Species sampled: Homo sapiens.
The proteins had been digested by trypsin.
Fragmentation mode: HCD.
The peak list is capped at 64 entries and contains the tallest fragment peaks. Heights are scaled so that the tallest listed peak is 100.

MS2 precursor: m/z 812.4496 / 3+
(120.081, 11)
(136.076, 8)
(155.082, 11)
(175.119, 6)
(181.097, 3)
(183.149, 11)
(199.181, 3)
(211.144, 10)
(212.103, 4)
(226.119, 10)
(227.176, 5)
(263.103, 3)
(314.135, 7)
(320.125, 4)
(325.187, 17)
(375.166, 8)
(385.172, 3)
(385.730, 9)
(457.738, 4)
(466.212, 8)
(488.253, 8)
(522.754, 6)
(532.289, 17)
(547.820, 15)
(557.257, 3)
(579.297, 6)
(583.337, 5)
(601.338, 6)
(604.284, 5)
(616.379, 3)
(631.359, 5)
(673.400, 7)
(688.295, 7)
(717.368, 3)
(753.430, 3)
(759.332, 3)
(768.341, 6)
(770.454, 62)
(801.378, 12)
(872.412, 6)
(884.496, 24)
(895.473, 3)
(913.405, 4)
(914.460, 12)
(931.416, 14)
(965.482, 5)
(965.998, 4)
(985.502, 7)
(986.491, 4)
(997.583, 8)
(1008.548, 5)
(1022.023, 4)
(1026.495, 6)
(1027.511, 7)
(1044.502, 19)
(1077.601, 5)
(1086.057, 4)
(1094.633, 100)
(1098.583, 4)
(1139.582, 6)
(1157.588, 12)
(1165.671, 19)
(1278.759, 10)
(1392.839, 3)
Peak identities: y1 (175.119), y5 (616.379), y6 (673.400), y7 (770.454), y7(2+) (385.730), y8 (884.496), y9 (997.583), y10 (1094.633), y10(2+) (547.820), y11 (1165.671), y11(2+) (583.337), y12 (1278.759), b6 (557.257), b9 (931.416), b10 (1044.502), b11 (1157.588), y7-17 (753.430), y10-17 (1077.601), b2-18 (155.082), b3-18 (226.119), b9-18 (913.405), b10-18 (1026.495), b11-18 (1139.582), PL-28 internal (183.149), II-28 internal (199.181), PL internal (211.144), PN internal (212.103), II internal (227.176), PTD internal (314.135), PLN internal (325.187), PNY internal (375.166), APTD internal (385.172), PNYI internal (488.253), PNYII internal (601.338), PTDPNY internal (688.295), imm Y (136.076)
Match: ATAPTDPNYIILAPLNPGSQLLR (prob. 0.99)
Molecular formula: C110H179N29O33
Monoisotopic mass: 2434.3220 Da
Intensity explained: 74%
Backbone bonds with an ion: 12 of 22
Protein: Regulator of G-protein signaling 3 (RGS3, P49796)
Location: 460-482
Species: Homo sapiens
Measured neutral mass: 2434.327 Da
Order taken from the database: A1-D6, P7-Y9, S19-L22